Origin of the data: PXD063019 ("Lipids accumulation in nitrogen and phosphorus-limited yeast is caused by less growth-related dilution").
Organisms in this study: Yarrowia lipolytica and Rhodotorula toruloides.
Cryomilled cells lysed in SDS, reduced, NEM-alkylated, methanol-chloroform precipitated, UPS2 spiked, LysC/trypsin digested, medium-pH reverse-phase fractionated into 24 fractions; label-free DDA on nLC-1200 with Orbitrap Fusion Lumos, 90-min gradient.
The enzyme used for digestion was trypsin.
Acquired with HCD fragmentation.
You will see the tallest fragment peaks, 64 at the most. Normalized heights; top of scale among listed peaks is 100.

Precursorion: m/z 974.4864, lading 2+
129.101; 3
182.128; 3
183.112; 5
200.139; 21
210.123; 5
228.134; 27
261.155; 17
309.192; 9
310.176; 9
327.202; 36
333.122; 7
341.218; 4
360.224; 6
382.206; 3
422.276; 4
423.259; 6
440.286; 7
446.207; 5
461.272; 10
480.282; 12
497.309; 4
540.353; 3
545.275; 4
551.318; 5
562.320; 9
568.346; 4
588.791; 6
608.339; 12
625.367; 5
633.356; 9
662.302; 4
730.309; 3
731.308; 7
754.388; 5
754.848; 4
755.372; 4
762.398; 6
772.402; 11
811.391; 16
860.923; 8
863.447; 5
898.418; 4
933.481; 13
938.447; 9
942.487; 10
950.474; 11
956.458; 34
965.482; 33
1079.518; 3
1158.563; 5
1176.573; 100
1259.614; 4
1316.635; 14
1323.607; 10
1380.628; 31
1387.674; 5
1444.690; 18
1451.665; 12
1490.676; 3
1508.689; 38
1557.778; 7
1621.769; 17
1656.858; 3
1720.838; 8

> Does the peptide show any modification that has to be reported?
Yep: oxidation on M8.

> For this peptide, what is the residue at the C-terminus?
K, that is, lysine.

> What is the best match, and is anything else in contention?
QVVLGAGM[+15.9949]PESTEATTVNK (firm, 99%)

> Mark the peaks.
129.10 y1-H2O; 200.14 a2; 210.12 b2-H2O; 228.13 b2; 261.16 y2; 309.19 b3-H2O; 310.18 b3-NH3; 327.20 b3; 333.12 internal-GAGM[+15.9949]; 341.22 internal-VLGA; 360.22 y3; 422.28 b4-H2O; 423.26 b4-NH3; 440.29 b4; 461.27 y4; 480.28 b5-NH3; 497.31 b5; 540.35 a6; 551.32 b6-NH3; 562.32 y5; 568.35 b6; 588.79 y11²⁺; 608.34 b7-NH3; 625.37 b7; 633.36 y6; 662.30 y12²⁺; 754.39 b8-H2O; 754.85 y15²⁺; 755.37 b8-NH3; 762.40 y7; 772.40 b8; 811.39 y16²⁺; 860.92 y17²⁺; 863.45 y8; 942.49 precursor-CH4SO²⁺; 950.47 y9; 965.48 precursor-H2O²⁺; 1079.52 y10; 1158.56 y11-H2O; 1176.57 y11; 1259.61 y12-CH4SO; 1316.64 y13-CH4SO; 1323.61 y12; 1380.63 y13; 1387.67 y14-CH4SO; 1444.69 y15-CH4SO; 1451.67 y14; 1490.68 y15-H2O; 1508.69 y15; 1557.78 y16-CH4SO; 1621.77 y16; 1720.84 y17

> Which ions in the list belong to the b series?
b2, b3, b4, b5, b6, b7 and b8.

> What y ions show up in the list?
y2, y3, y4, y5, y6, y7, y8, y9, y10, y11, y12, y13, y14, y15, y16 and y17.

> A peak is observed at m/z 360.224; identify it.
m/z 360.224 is assigned as y3, that is, the last 3 residues (VNK), charge 1+.